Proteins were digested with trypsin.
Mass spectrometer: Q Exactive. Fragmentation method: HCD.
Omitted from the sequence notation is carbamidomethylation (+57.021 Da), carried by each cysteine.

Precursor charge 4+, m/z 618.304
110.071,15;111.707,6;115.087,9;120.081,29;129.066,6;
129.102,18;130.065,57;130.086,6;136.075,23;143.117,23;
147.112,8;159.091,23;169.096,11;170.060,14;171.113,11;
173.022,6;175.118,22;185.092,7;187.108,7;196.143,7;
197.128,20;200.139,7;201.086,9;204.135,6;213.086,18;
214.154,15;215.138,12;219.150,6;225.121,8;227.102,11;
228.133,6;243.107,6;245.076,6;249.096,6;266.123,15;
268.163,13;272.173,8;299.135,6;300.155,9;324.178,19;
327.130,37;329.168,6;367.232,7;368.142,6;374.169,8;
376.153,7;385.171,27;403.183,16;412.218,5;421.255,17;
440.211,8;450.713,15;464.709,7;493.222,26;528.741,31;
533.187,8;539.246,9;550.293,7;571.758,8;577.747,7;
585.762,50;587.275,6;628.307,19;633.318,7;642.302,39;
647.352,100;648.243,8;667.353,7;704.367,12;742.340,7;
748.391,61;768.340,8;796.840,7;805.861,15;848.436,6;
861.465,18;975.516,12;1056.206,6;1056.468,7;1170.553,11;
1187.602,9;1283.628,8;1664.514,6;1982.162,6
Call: HQHPGQGWGANLPDNITPEFVR
Confidence in the match: firm, 99%
Molecular formula: C110H160N34O32 | Intensity explained: 58% | Bonds covered: 14 of 21 | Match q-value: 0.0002 | Observed mass: 2469.187 Da
Peaks accounted for: immonium H 110.071 | immonium F 120.081 | int(GA) 129.066 | immonium W 159.091 | y1 175.118 | int(PD-CO) 185.092 | int(IT-H2O) 197.128 | int(NL-CO) 200.139 | int(PD) 213.086 | int(IT) 215.138 | int(PE) 227.102 | int(NL) 228.133 | int(GQG) 243.107 | b2-NH3 249.096 | b2 266.123 | y5++ 324.178 | int(PDN) 327.130 | int(PEF) 374.169 | b3-H2O 385.171 | b3 403.183 | y3 421.255 | int(NLPD) 440.211 | b8++ 464.709 | b9++ 493.222 | b10++ 528.741 | b5-H2O 539.246 | y4 550.293 | b11++ 585.762 | b12++ 642.302 | y5 647.352 | b7 742.340 | y6 748.391 | b15-NH3++ 796.840 | y8 975.516 | b10 1056.468 | y10 1187.602